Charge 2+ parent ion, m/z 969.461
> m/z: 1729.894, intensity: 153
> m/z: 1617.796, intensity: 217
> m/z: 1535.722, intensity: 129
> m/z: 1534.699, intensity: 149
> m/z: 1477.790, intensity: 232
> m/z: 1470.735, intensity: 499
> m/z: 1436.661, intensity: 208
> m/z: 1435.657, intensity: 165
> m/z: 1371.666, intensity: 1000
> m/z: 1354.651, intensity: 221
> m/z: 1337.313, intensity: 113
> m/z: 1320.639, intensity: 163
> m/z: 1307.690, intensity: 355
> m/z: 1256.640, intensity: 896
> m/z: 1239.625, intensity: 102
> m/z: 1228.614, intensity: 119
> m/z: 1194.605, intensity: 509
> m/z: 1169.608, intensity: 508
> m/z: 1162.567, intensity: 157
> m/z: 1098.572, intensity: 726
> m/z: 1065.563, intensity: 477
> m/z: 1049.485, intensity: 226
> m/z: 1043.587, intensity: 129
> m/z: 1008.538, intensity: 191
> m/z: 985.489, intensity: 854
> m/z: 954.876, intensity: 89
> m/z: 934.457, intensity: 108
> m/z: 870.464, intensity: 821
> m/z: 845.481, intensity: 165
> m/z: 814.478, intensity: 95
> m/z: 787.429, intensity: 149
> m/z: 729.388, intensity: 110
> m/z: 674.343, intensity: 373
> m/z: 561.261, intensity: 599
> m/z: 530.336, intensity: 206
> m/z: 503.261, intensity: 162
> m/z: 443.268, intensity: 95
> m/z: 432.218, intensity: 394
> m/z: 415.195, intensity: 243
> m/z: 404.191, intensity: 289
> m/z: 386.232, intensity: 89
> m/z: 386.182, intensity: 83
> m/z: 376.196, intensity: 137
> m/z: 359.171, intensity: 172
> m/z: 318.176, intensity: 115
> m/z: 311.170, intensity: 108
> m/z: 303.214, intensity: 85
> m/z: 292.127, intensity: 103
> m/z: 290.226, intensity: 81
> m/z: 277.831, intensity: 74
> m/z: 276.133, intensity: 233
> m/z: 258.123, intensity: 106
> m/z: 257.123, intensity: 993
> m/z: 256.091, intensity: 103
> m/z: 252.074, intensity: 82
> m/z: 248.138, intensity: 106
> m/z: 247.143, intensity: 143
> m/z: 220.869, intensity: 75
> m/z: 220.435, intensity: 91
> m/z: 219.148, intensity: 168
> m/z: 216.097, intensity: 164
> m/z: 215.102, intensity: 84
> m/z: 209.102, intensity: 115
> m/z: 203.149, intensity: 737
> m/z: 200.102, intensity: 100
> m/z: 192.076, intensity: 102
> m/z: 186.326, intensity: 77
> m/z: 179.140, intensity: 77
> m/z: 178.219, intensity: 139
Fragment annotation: y(1) = 203.149, b(3) = 257.123, y(2) = 318.176, a(4) = 376.196, b(4)-H2O = 386.182, b(4) = 404.191, y(3)-NH3 = 415.195, y(3) = 432.218, b(5) = 503.261, y(4) = 561.261, y(5) = 674.343, y(6) = 787.429, y(7)-CH4SO = 870.464, y(7) = 934.457, y(8)-CH4SO = 985.489, y(8) = 1049.485, y(9)-CH4SO = 1098.572, y(9) = 1162.567, y(10)-CH4SO = 1169.608, y(11)-CH4SO = 1256.640, y(11) = 1320.639, y(12)-CH4SO = 1371.666, y(12) = 1435.657, y(12) 13C = 1436.661, y(13)-CH4SO = 1470.735, y(14)-CH4SO = 1617.796
Leading candidate: GAQFVDSAIDM[Oxidation]IIENDR[Dimethyl]
Assignment confidence: highly likely, 90%
Could also be: none
Modifications: oxidation on M11 and dimethylation on R17
Monoisotopic mass: 1936.9200 Da
Backbone bonds with an ion: 13 of 16
Source protein: Nucleotidyl transferase (Fjoh_0347, A5FN42)
Residues: 182-198

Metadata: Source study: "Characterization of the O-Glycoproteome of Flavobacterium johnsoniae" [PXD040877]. Organism of origin: Flavobacterium johnsoniae UW101. Digestion: trypsin. Mass spectrometer: Orbitrap Fusion Lumos.